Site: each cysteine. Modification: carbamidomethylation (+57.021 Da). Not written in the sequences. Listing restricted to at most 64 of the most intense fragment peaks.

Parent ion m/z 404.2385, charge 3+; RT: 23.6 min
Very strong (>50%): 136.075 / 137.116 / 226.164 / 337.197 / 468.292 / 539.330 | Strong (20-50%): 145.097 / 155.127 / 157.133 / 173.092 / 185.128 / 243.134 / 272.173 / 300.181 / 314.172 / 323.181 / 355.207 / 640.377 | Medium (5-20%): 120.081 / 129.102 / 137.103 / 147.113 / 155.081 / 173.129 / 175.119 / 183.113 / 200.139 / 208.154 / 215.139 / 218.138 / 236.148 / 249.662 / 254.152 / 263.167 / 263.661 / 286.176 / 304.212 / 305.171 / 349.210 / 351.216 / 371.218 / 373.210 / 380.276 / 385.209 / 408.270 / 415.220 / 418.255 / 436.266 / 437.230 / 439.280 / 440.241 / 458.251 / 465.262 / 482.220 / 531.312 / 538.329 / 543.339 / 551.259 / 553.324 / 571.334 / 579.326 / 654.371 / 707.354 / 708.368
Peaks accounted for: 155.127 -> y1, 226.164 -> y2, 355.207 -> y3, 468.292 -> y4, 539.330 -> y5, 640.377 -> y6, 300.181 -> b2, 371.218 -> b3, 458.251 -> b4, 571.334 -> b5, 137.116 -> y1-H2O, 208.154 -> y2-H2O, 337.197 -> y3-H2O, 440.241 -> b4-H2O, 553.324 -> b5-H2O, 654.371 -> b6-H2O, 543.339 -> a5, 145.097 -> internal TA-CO, 155.081 -> internal TA-H2O, 157.133 -> internal AL-CO, 173.092 -> internal TA, 185.128 -> internal AL, 215.139 -> internal IT, 243.134 -> internal LE, 286.176 -> internal ITA, 314.172 -> internal ALE, 373.210 -> internal ASIT, 385.209 -> internal ALEA, 408.270 -> internal K(+8)ASI, 415.220 -> internal TALE, 136.075 -> imm Y
Best hit: YK(+8)ASITALEAK(+8)
Conf.: 99%
Lower-ranked matches: nothing close
Calculated mass: 1209.6940 Da
Precursor mass error: -0.3 ppm
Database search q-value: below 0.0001
Protein match: Myosin-9 (MYH9, P35579)
Protein positions: 1805-1815
Taxon: Homo sapiens
Observed mass: 1209.694 Da

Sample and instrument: The sample was taken from Homo sapiens. Experimental condition: strain: PC-3; material: cells; extract: streptavidin pull-down of APEX-biotinylated proteins; silac mix: light empty-vector APEX control and heavy APEX-G3BP1. Peptides were produced with trypsin as the protease. Precursors were fragmented using HCD; instrument: Orbitrap Fusion Lumos.